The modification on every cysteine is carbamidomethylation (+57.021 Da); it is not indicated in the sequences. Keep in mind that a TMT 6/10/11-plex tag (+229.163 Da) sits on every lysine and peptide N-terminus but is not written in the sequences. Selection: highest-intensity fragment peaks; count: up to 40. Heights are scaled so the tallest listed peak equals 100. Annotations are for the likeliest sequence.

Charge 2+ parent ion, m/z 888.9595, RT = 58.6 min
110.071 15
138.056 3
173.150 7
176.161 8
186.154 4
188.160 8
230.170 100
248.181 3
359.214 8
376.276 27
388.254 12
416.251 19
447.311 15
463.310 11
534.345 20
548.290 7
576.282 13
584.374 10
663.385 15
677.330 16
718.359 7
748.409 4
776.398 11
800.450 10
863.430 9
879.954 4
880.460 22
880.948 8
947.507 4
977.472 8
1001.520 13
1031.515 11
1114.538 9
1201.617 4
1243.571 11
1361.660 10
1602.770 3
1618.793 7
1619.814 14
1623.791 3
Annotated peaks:
mz,ion
376.276,y1+ +K
463.310,y2+ +S
534.345,y3+ +A
663.385,y4+ +E
800.450,y5+ +H
1001.520,y7+ +SN
1361.660,y10+ +CTV
416.251,b1+ +W
576.282,b2+ +C
677.330,b3+ +T
776.398,b4+ +V
863.430,b5+ +S
977.472,b6+ +N
1114.538,b7+ +H
1243.571,b8+ +E
388.254,a1+
548.290,a2+
879.954,precursor-H2O++
880.460,precursor-NH3++
110.071,imm(H)
230.170,tag ion
ID: WCTVSNHEASK (0.99)
Formula: C71[13C]8H123N19[15N]2O23S; Explained intensity: 73%; Protein: Serotransferrin (TF, A0ABI7XZV6); Protein positions: 28-38; Species: Felis catus; Stretches of unproven order: none

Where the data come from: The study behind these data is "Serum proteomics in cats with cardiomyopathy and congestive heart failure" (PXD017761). Sample from Felis catus. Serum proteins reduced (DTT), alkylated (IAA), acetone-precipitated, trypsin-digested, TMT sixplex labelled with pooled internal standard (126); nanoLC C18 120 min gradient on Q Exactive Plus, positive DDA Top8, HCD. Sample conditions: material: serum. Digestion enzyme: trypsin.